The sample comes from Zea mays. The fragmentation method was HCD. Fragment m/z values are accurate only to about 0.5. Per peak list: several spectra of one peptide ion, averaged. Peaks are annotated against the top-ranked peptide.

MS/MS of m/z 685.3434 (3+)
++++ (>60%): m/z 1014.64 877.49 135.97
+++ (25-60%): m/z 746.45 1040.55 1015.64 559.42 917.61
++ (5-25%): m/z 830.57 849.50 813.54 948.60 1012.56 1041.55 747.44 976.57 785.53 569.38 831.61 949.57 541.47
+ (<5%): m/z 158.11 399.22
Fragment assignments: 541.47 (y5-H2O), 559.42 (y5), 569.38 (b10(2+)), 746.45 (b7), 747.44 (b7 isotope), 813.54 (y8-NH3), 830.57 (y8), 831.61 (y8 isotope), 849.50 (a8), 877.49 (b8), 917.61 (y9), 1012.56 (a9), 1014.64 (y10), 1015.64 (y10 isotope), 1040.55 (b9), 1041.55 (b9 isotope)
First choice: RLGM[+15.9949]GTNMYPSSALLGQNK (high, 85%); or RLGMGTNM[+15.9949]YPSSALLGQNK (very low, 5%)
The peaks do not settle the modification site.
PTMs: oxidation on M4 | Molecular formula: C86H144N26O28S2 | Cleavages seen: 6 of 18 | Order not fixed by the main ion series: R1-N7, S12-L14, L15-K19